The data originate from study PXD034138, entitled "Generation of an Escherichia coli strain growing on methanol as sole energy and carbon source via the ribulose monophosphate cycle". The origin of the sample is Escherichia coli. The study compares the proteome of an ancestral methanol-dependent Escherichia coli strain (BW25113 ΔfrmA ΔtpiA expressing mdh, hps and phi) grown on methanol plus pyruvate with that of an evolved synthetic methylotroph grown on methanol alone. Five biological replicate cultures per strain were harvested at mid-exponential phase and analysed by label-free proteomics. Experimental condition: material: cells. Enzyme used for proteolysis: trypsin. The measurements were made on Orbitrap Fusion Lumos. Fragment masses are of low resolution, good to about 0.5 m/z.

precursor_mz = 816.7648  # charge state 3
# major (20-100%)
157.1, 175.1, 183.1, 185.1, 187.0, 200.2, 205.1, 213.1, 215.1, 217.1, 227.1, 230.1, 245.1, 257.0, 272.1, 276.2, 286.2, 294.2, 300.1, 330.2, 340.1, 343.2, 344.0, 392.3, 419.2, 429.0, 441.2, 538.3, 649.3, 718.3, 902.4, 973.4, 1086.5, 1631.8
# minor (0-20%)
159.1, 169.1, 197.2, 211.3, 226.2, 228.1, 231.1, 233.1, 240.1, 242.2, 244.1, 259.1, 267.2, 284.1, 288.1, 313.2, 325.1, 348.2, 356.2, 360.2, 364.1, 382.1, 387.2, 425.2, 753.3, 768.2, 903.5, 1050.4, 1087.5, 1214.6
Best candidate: AQTKTEEFDAIKIALASPDMIR 99%
Modified residues: none
Calculated monoisotopic mass: 2447.2730 Da
Error: -0.2 ppm
Explained intensity: 30%
Cleavages seen: 12 of 21
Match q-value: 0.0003
Source protein: DNA-directed RNA polymerase subunit beta' (rpoC, P0A8T8)
Position in protein: 10-31
Protein's organism: Escherichia coli
Neutral mass: 2447.273 Da
Marked peaks:
- y1-H2O, 157.1
- y1, 175.1
- b2-NH3, 183.1
- b2, 200.2
- b4^2, 215.1
- b3-NH3, 284.1
- y2, 288.1
- b6^2, 330.2
- y3, 419.2
- y6, 718.3
- y8, 902.4
- y8 13C, 903.5
- y9, 973.4
- b9, 1050.4
- y10, 1086.5
- y10 13C, 1087.5
- y11, 1214.6